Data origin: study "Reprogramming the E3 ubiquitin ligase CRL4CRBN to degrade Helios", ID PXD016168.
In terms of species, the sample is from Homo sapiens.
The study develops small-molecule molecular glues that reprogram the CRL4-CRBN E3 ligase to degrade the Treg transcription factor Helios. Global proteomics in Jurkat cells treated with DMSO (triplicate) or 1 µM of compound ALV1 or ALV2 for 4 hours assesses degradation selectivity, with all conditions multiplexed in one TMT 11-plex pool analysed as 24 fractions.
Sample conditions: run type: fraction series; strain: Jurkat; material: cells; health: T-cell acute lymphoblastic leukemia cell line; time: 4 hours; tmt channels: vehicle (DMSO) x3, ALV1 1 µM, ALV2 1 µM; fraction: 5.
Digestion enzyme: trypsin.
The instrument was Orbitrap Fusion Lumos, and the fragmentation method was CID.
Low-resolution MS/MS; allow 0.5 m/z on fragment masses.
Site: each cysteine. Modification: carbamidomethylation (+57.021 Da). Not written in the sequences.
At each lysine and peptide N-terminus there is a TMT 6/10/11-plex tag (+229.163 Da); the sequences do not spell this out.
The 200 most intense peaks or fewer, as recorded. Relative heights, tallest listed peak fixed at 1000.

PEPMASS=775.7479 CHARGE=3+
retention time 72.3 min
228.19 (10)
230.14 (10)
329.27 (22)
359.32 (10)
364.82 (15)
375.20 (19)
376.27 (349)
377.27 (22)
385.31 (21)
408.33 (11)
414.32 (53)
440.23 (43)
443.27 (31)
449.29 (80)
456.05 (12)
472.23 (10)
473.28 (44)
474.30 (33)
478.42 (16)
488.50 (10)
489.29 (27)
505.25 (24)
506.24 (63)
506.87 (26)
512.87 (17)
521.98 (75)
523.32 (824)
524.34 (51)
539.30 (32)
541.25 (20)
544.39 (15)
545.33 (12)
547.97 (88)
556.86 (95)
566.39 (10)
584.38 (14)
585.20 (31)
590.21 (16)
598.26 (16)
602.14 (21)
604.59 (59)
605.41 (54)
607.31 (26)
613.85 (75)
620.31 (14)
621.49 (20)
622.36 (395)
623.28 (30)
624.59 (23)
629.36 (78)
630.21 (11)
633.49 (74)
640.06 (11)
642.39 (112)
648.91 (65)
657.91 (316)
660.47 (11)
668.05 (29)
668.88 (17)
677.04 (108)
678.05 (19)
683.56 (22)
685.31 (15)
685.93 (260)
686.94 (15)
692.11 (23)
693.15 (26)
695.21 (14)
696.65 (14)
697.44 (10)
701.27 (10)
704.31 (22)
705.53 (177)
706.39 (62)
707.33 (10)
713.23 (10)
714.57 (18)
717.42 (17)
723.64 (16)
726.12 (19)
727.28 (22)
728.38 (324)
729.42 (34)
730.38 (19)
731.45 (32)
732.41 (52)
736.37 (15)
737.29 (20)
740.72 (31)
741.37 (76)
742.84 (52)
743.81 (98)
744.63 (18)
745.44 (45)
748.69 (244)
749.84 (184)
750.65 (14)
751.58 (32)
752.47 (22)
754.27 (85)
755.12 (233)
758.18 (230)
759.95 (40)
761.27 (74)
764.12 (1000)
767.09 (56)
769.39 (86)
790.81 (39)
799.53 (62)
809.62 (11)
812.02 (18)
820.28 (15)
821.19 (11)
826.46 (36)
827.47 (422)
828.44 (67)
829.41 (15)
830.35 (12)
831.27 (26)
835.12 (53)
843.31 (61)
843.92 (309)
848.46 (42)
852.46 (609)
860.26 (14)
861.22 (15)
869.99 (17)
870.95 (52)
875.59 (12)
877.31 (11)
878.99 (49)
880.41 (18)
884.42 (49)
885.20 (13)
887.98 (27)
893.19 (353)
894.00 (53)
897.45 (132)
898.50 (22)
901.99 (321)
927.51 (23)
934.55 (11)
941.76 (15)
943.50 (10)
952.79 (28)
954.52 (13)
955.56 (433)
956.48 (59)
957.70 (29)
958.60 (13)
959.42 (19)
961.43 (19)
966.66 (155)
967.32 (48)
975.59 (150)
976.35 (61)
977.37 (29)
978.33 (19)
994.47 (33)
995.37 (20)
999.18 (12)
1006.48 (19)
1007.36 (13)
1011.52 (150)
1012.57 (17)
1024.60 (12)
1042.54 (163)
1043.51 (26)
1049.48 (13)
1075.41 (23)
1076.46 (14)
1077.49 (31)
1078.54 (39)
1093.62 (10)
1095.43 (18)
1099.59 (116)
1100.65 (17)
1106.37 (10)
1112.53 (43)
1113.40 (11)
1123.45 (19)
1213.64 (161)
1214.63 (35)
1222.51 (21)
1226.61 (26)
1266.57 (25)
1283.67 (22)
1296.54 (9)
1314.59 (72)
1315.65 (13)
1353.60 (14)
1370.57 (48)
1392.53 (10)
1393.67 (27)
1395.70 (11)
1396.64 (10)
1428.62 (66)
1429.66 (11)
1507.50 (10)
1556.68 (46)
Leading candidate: VNGEVVQSGNTNQM[Oxidation]VFK 99%
Mods: oxidation on M14 | Share of listed intensity explained: 53% | Bond coverage: 15 of 16 | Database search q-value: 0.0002 | Taxon: Homo sapiens | Measured neutral mass: 2324.222 Da | Stretches of unproven order: G3-E4
Peak identities: {"376.27": "y(1)", "523.32": "y(2)", "622.36": "y(3)", "769.39": "y(4)", "897.45": "y(5)", "449.29": "y(5)²⁺", "1011.52": "y(6)", "1112.53": "y(7)", "556.86": "y(7)²⁺", "1226.61": "y(8)", "613.85": "y(8)²⁺", "1283.67": "y(9)", "642.39": "y(9)²⁺", "685.93": "y(10)²⁺", "329.27": "b(1)", "443.27": "b(2)", "629.36": "b(4)", "728.38": "b(5)", "827.47": "b(6)", "955.56": "b(7)", "1042.54": "b(8)", "1099.59": "b(9)", "1213.64": "b(10)", "607.31": "b(10)²⁺", "1314.59": "b(11)", "657.91": "b(11)²⁺", "1428.62": "b(12)", "1556.68": "b(13)", "852.46": "b(14)²⁺", "901.99": "b(15)²⁺", "975.59": "b(16)²⁺", "994.47": "y(6)-NH3", "677.04": "y(10)-H2O²⁺", "893.19": "b(15)-H2O²⁺", "966.66": "b(16)-H2O²⁺", "377.27": "y(1) iso1", "524.34": "y(2) iso1", "623.28": "y(3) iso1", "630.21": "b(4) iso1", "729.42": "b(5) iso1", "828.44": "b(6) iso1", "898.50": "y(5) iso1", "956.48": "b(7) iso1", "995.37": "y(6)-NH3 iso1", "1012.57": "y(6) iso1", "1043.51": "b(8) iso1", "1100.65": "b(9) iso1", "1113.40": "y(7) iso1", "1214.63": "b(10) iso1", "1315.65": "b(11) iso1", "1429.66": "b(12) iso1"}